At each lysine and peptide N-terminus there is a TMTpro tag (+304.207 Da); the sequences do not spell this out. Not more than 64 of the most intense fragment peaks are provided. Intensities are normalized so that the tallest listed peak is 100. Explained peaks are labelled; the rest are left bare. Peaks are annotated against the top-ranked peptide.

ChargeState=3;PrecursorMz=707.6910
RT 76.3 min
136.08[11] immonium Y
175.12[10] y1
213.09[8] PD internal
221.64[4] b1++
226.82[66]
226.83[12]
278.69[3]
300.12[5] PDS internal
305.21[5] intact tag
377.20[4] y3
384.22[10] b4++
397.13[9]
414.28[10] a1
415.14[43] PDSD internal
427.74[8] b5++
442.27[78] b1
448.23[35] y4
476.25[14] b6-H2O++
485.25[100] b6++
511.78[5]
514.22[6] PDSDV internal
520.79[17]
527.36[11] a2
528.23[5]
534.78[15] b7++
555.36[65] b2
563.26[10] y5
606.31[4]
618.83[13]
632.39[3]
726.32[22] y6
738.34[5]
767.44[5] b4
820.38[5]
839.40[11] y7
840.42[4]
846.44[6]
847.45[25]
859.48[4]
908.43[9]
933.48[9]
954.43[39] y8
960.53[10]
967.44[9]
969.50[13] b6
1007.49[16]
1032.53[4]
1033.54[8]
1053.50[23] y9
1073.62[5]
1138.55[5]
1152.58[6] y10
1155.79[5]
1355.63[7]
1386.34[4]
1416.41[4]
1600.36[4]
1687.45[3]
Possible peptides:
1. HLPDSDVVS[Formyl]IYDAAMR: strong
Elemental formula: C86[13C]7H146N22[15N]2O30S
Precursor error: -1.0 ppm
Matched intensity: 67%
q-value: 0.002
Measured neutral mass: 2120.051 Da

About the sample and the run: The peptides come from proteins digested with trypsin. What were the spectra measured on? Orbitrap Fusion Lumos.